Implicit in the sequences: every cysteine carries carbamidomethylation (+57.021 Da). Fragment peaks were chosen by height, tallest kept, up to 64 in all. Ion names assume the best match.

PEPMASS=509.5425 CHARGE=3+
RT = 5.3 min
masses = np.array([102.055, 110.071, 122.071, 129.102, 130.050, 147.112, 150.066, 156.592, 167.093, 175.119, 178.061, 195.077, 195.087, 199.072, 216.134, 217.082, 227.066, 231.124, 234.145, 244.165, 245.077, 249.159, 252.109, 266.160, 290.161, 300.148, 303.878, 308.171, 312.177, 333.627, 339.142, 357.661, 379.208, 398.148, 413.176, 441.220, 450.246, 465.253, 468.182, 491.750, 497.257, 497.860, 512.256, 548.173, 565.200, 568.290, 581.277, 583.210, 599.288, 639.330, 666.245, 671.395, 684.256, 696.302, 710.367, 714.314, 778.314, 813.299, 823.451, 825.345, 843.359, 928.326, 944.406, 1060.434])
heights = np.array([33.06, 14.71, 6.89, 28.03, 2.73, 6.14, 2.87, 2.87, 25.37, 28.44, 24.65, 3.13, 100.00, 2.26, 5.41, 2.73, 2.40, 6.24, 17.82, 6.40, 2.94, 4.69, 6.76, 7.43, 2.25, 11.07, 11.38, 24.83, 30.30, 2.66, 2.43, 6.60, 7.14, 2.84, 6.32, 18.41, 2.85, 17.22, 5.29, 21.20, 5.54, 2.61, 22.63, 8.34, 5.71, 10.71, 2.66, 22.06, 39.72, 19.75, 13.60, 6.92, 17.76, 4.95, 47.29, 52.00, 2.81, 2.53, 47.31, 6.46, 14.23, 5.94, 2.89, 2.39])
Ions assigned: 175.119 = y1, 312.177 = y2, 156.592 = y2++, 441.220 = y3, 512.256 = y4, 599.288 = y5, 300.148 = y5++, 714.314 = y6, 357.661 = y6++, 843.359 = y7, 944.406 = y8, 195.087 = b2, 252.109 = b3, 339.142 = b4, 468.182 = b5, 583.210 = b6, 684.256 = b7, 813.299 = b8, 928.326 = b9, 581.277 = y5-H2O, 696.302 = y6-H2O, 825.345 = y7-H2O, 413.176 = y7-H2O++, 565.200 = b6-H2O, 666.245 = b7-H2O, 333.627 = b7-H2O++, 398.148 = b8-H2O++, 167.093 = a2, 199.072 = internal SE-H2O, 217.082 = internal SE, 227.066 = internal ED-H2O, 245.077 = internal ED, 102.055 = immonium E, 110.071 = immonium H
Rank 1: GHGSEDTEDSAEHR [secure]
Molecular formula: C58H87N21O28 | Calculated monoisotopic mass: 1525.6029 Da | Precursor mass error: +1.8 ppm | Intensity explained: 59% | Bonds covered: 12 of 13 | Organism: Homo sapiens | Observed mass: 1525.606 Da | Order taken from the database: G1-H2

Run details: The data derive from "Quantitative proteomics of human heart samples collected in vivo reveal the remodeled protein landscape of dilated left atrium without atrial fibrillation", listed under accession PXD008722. Sample source (organism): Homo sapiens. The sample: material: right atrium biopsy; clinical group: mitral valve regurgitation; fraction: 5. Proteins were cut into peptides with trypsin. Fragment spectra were generated by HCD and measured on Q Exactive.